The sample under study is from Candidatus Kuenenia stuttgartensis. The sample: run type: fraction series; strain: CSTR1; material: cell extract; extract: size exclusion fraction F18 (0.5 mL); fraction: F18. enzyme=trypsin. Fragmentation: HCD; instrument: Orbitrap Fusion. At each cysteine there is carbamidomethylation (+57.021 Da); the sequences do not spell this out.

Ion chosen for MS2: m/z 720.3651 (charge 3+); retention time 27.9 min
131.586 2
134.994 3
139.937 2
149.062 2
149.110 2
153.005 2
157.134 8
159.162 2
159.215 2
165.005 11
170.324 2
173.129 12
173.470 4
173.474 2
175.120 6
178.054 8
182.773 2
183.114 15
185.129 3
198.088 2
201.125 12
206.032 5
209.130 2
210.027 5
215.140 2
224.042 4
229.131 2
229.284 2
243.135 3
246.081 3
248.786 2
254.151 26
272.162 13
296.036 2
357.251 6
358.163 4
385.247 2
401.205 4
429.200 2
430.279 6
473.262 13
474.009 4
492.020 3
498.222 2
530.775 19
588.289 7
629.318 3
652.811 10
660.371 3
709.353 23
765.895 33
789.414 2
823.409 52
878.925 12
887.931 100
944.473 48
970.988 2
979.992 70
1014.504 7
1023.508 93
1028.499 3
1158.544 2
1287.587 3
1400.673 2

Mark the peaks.
y1 +R at 175.120; y4 +ALA at 430.279; y6 +TE at 660.371; y7 +E at 789.414; y8^2+ +R at 473.262; y9^2+ +D at 530.775; y10^2+ +D at 588.289; y11^2+ +E at 652.811; y12^2+ +I at 709.353; y13^2+ +I at 765.895; y14^2+ +D at 823.409; y15^2+ +E at 887.931; y16^2+ +I at 944.473; y17^2+ +A at 979.992; y18^2+ +S at 1023.508; b2 +IS at 201.125; b3 +A at 272.162; b4 +I at 385.247; b6 +ED at 629.318; y2-NH3 at 229.131; y10-NH3 at 1158.544; y11-NH3 at 1287.587; y12-NH3 at 1400.673; y15-H2O^2+ at 878.925; y17-H2O^2+ at 970.988; y18-H2O^2+ at 1014.504; b2-H2O at 183.114; b3-H2O at 254.151; a2 at 173.129; a4 at 357.251; int AI-CO at 157.134; int AI at 185.129; int IE-CO at 215.140; int IE at 243.135; int IED at 358.163; int SAIE at 401.205; int AIED at 429.200

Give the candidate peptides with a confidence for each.
ISAIEDIIEDDRETEALAR
Posterior probability: 99%
Could also be: none